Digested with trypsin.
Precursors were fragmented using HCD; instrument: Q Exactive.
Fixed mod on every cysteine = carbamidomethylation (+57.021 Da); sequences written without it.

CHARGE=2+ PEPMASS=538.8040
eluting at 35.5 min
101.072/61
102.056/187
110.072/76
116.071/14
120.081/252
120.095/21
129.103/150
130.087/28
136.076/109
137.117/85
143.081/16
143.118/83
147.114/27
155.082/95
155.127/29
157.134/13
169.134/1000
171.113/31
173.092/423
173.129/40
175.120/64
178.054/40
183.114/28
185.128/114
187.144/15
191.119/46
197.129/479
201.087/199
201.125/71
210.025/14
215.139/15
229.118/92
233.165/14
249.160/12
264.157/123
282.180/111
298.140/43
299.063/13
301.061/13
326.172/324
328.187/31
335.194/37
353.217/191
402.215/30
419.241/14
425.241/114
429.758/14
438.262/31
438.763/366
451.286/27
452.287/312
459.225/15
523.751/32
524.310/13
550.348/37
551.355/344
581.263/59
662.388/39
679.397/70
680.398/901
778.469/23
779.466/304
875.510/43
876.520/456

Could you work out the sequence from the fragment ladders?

In neutral form, the 2+ precursor at m/z 538.8040 has a mass of 1075.593 Da.

y ions read from the C-terminal end; the starting point is water plus a proton (19.018):
y1 185.128: +166.110 = R(+10.01)
y2 282.180: +97.052 = P
y3 353.217: +71.037 = A
y4 452.287: +99.070 = V
y5 551.355: +99.068 = V
y6 680.398: +129.043 = E
y7 779.466: +99.068 = V
y8 876.520: +97.054 = P
Last y ion to MH+: 200.08 = a gap, perhaps A + E

b series, reading in from the N-terminus, initial value a proton (1.007):
b2 201.087: +200.080 = a gap, perhaps A + E
b3 298.140: +97.053 = P

The steps fix [200.080 Da]PVEVVAPR[Label:13C(6)15N(4)], where a mass stands for residues that they leave open.

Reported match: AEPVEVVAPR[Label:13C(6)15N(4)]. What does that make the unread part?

200.080 Da is AE, whose residues add up to 200.080.
Calculated mass 1075.590 Da; observed 1075.593 Da.

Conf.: 0.99
Assigned peaks:
185.128	y1
282.180	y2
353.217	y3
452.287	y4
551.355	y5
680.398	y6
779.466	y7
876.520	y8
438.763	y8(2+)
201.087	b2
298.140	b3
662.388	y6-H2O
429.758	y8-H2O(2+)
173.092	a2
143.118	int VA-CO
169.134	int PV-CO
171.113	int VA
197.129	int PV
201.125	int VE-CO
229.118	int VE
326.172	int EPV
328.187	int VEV
425.241	int PVEV
524.310	int PVEVV
102.056	E immonium